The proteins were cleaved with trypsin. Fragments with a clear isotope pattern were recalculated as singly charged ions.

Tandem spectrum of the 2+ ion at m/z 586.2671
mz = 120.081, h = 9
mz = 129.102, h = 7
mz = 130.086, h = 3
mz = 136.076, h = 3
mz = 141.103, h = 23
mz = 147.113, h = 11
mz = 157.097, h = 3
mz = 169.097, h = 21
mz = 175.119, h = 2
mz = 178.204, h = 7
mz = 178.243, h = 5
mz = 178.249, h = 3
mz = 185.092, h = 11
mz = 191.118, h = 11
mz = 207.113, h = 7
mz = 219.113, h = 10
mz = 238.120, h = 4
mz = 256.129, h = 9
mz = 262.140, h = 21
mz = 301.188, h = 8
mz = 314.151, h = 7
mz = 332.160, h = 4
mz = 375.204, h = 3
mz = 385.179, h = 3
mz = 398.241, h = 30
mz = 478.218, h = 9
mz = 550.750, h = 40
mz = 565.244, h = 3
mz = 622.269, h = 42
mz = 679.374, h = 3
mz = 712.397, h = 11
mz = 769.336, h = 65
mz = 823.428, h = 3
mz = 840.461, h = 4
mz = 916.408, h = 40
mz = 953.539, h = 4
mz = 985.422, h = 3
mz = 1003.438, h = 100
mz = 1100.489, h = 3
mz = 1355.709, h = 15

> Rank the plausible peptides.
- APSFFGSTDDK [99%]

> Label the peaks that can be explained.
y1 = 147.11, y2 = 262.14, y4 = 478.22, y5 = 565.24, y6 = 622.27, y7 = 769.34, y8 = 916.41, y9 = 1003.44, y10 = 1100.49, y10^2+ = 550.75, b2 = 169.10, b3 = 256.13, y1-18 = 129.10, y1-17 = 130.09, y9-18 = 985.42, b3-18 = 238.12, a2 = 141.10, internal-PS-28 = 157.10, internal-PS = 185.09, internal-PSF-18 = 314.15, internal-PSF = 332.16, F immonium = 120.08

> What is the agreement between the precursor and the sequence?
+0.3 ppm, based on a calculated m/z of 586.2669.

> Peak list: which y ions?
y1, y2, y4, y5, y6, y7, y8, y9 and y10.